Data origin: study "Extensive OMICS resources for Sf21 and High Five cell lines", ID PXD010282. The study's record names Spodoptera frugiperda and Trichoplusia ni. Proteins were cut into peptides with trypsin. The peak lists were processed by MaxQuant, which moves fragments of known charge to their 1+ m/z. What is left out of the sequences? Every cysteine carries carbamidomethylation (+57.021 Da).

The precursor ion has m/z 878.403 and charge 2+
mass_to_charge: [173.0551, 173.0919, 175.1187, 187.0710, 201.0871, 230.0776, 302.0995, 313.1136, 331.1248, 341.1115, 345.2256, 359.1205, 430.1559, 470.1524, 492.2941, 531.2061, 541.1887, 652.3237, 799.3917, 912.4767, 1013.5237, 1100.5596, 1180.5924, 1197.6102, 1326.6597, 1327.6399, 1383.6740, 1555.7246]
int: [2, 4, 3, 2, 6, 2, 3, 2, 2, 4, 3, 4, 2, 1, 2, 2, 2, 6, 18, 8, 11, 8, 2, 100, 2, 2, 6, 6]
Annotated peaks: 175.12 is y1 +R, 345.23 is y3 +AV, 492.29 is y4 +F, 652.32 is y5 +C, 799.39 is y6 +F, 912.48 is y7 +L, 1013.52 is y8 +T, 1100.56 is y9 +S, 1197.61 is y10 +P, 1326.66 is y11 +E, 1383.67 is y12 +G, 1555.72 is y14 +GN[+0.9840], 201.09 is b2 +AE, 430.16 is b5 +GN[+0.9840]G, 1180.59 is y10-NH3, 541.19 is b6-H2O, 173.09 is a2, 173.06 is internal GN[+0.9840], 187.07 is internal EG, 230.08 is internal GN[+0.9840]G, 302.10 is internal EGN[+0.9840], 359.12 is internal EGN[+0.9840]G
Peptide call: AEGN[+0.9840]GEPSTLFCFAVR
Probability correct: 95%
Matched intensity: 94% | Source protein: Clathrin heavy chain (LOC113493842, A0A7E5VH70) | Residues: 213-228 | Precursor neutral mass: 1754.791 Da